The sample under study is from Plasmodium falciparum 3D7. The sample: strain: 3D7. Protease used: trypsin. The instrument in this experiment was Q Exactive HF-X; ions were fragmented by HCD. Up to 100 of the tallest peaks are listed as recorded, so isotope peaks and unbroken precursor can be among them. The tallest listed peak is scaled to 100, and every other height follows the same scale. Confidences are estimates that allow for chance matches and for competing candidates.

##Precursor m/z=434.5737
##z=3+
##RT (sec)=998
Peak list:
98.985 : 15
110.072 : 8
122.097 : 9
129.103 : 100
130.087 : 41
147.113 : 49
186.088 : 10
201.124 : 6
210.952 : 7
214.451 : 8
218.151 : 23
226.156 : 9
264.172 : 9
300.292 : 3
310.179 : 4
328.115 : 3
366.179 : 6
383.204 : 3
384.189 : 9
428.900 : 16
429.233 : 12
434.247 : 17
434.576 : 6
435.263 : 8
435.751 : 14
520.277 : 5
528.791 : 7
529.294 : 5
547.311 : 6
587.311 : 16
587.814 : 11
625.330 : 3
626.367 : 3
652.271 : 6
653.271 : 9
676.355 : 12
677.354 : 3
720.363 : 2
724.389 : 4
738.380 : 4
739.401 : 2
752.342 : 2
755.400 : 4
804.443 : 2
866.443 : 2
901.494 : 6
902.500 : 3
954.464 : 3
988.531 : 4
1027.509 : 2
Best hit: KGQSPKEESIAK
Confidence: secure
Competing matches: none in contention
PTMs: none
Monoisotopic mass: 1300.6987 Da
Precursor error: +0.5 ppm
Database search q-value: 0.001
From protein: Small ribosomal subunit protein uS2 (RPS2, Q8IJD4)
Protein's organism: Plasmodium falciparum
Precursor neutral mass: 1300.699 Da
Order not shown by the fragments: G2-Q3, E8-I10
What each peak is:
129.103 y1-H2O
130.087 y1-NH3
147.113 y1
186.088 internal-GQ
201.124 y2-NH3
218.151 y2
226.156 internal-PK
383.204 b4-H2O
384.189 b4-NH3
428.900 precursor-NH3^3
429.233 precursor-NH3^3 isotope
434.576 precursor^3
547.311 y5
587.311 y11^2
587.814 y11^2 isotope
626.367 b6
676.355 y6
677.354 y6 isotope
738.380 b7-NH3
755.400 b7
804.443 y7
866.443 b8-H2O
901.494 y8
902.500 y8 isotope
954.464 b9-NH3
988.531 y9